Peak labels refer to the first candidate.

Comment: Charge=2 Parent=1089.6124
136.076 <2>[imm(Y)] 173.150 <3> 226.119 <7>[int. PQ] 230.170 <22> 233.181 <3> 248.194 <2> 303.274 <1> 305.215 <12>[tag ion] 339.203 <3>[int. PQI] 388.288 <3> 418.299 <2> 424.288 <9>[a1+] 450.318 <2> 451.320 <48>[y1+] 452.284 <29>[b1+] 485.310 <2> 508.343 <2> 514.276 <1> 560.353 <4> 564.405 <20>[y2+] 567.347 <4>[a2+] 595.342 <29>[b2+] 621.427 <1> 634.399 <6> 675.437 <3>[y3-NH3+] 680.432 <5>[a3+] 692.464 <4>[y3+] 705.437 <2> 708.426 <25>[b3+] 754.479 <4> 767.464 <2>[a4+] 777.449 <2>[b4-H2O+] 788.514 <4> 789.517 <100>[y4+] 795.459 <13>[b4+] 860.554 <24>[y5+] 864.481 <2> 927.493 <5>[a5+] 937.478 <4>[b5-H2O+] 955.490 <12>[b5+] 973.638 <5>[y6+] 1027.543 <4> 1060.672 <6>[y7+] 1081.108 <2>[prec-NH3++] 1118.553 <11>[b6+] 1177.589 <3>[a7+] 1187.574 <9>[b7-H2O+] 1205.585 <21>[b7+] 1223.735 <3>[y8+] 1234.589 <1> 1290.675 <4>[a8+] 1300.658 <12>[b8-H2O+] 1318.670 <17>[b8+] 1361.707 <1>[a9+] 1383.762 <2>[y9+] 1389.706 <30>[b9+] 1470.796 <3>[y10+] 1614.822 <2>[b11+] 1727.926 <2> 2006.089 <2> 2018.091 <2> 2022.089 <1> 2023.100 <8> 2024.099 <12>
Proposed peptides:
1. (+304.21)-FE(+14.02)LSC(+57.02)YSLAPQIK(+304.21) - 90%
Modified residues: a TMTpro tag on the N-terminus, methylation on E2, carbamidomethylation on C5 and a TMTpro tag on K13
Chemical formula: C88[13C]14H162N18[15N]4O27S
Theoretical neutral mass: 2177.2052 Da
Bonds covered: 12 of 12
Protein match: Argininosuccinate synthase (ASS1, P00966)
Residues: 128-140
Measured neutral mass: 2177.210 Da
Stretches of unproven order: none

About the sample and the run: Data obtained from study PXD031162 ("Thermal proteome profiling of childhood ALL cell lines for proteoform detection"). Source species: Homo sapiens. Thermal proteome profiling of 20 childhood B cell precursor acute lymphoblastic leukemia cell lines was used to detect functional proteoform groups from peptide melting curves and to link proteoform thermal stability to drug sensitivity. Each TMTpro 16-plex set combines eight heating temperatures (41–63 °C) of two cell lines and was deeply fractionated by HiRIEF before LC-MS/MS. The digest was prepared with trypsin. Instrument = Q Exactive HF; fragmentation = HCD.